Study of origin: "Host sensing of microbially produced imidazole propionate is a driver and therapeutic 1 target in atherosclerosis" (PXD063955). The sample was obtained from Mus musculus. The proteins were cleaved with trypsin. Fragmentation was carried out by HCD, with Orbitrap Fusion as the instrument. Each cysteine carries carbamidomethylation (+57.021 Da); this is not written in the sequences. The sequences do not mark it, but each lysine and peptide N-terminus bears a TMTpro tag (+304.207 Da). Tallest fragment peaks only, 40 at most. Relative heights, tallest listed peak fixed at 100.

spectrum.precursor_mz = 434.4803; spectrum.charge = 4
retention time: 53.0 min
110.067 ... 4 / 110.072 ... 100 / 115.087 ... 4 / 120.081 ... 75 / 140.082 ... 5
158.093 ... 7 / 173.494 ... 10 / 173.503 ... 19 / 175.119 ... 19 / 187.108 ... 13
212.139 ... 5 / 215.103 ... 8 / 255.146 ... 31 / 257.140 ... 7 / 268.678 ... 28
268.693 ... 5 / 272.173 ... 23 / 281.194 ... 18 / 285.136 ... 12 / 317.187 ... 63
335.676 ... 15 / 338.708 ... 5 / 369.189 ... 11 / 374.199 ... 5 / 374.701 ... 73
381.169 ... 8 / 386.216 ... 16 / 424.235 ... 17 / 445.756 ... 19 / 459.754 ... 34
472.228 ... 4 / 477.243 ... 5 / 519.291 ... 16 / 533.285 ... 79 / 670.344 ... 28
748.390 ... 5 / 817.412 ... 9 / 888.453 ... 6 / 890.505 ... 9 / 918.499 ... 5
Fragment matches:
175.119,y1 +R
272.173,y2 +P
386.216,y3 +N
533.285,y4 +F
670.344,y5 +H
335.676,y5++
817.412,y6 +F
888.453,y7 +A
317.187,b3++ +RGN(+0.98)
748.390,b4 +D
374.701,b4++
424.235,b5++ +V
918.499,b6 +A
459.754,b6++
158.093,y1-NH3
255.146,y2-NH3
369.189,y3-NH3
890.505,a6
187.108,int(DV-CO)
215.103,int(DV)
257.140,int(FH-CO)
285.136,int(FH)
110.072,imm(H)
120.081,imm(F)
Potential peptides: {"RGN(+0.98)DVAFHFNPR": "confident, 98%"}
Formula: C71[13C]7H116N22[15N]2O21
Theoretical neutral mass: 1733.8922 Da
Error: -0.1 ppm
Share of listed intensity explained: 81%
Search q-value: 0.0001
Protein match: Galectin-3 (Lgals3, P16110)
Location: 165-176
Taxon: Mus musculus
Neutral mass: 1733.892 Da
Order not shown by the fragments: R1-N3